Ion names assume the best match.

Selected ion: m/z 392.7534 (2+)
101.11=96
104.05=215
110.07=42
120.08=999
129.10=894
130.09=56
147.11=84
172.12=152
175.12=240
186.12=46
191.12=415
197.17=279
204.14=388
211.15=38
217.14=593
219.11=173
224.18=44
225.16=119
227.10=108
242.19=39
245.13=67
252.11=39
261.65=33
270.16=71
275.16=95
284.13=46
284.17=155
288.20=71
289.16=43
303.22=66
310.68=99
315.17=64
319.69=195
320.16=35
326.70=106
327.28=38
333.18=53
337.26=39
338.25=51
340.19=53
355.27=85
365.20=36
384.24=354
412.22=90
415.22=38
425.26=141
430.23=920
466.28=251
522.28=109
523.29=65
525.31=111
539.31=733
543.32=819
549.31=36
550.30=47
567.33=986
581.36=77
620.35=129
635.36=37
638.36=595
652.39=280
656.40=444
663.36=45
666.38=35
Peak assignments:
- a1+, 101.11
- y1-H2O+, 129.10
- y1-NH3+, 130.09
- y1+, 147.11
- y2-H2O+, 186.12
- y2+, 204.14
- b2-H2O+, 224.18
- b2-NH3+, 225.16
- b2+, 242.19
- internal PEG, 284.13
- y3-H2O+, 315.17
- a3+, 327.28
- y3+, 333.18
- b3-H2O+, 337.26
- b3-NH3+, 338.25
- internal LPE, 340.19
- b3+, 355.27
- parent-NH3++, 384.24
- y4-H2O+, 412.22
- y4+, 430.23
- y5-H2O+, 525.31
- y5+, 543.32
- b5+, 581.36
- y6+, 656.40
Match: KILPEGK, 99%
Mods: none | Mass error: +8.7 ppm | Share of listed intensity explained: 39% | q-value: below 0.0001

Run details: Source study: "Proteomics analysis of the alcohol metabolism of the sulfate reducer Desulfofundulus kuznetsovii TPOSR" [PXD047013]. The sample was sourced from Desulfofundulus sp. TPOSR. Conditions of this sample: strain: TPOSR (DSM 110707); genome: GCF_011393055.1; material: cells; treatment: lactate (20 mM) as electron donor; time: mid-exponential phase. Digestion enzyme: trypsin. Spectra were recorded on Orbitrap Exploris 480 using HCD fragmentation.